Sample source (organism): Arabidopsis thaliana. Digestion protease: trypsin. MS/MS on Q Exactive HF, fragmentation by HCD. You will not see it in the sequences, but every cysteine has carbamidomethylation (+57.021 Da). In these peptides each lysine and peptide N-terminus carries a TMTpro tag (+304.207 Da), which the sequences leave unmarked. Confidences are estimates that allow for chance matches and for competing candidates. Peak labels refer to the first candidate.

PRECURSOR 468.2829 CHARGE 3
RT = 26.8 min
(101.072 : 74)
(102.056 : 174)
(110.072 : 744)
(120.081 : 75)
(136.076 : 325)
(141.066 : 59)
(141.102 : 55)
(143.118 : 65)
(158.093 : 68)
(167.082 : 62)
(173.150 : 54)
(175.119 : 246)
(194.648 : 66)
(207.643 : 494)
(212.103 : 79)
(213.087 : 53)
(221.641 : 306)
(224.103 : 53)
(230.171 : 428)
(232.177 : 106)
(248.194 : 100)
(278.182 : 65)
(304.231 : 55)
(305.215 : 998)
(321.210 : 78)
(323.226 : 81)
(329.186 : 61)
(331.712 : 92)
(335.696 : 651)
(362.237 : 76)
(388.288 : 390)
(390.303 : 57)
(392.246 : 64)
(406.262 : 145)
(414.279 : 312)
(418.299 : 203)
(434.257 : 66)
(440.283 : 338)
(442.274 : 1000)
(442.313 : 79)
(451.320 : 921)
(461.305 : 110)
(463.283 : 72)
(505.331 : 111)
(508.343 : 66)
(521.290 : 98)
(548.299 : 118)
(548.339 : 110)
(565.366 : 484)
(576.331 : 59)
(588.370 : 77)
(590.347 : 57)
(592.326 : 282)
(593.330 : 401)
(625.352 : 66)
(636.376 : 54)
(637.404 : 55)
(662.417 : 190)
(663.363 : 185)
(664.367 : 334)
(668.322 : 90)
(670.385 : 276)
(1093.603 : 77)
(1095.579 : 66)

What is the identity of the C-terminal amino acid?
Lysine (K)

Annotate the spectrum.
{"451.32": "y1", "565.37": "y2", "662.42": "y3", "331.71": "y3²⁺", "442.27": "b1", "221.64": "b1²⁺", "278.18": "b2²⁺", "670.39": "b3", "335.70": "b3²⁺", "548.34": "y2-NH3", "414.28": "a1", "212.10": "internal-PN", "110.07": "imm(H)", "305.22": "whole tag"}

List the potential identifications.
1. HIDAPNK [confident, 99%]

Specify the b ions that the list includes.
b1, b2 and b3.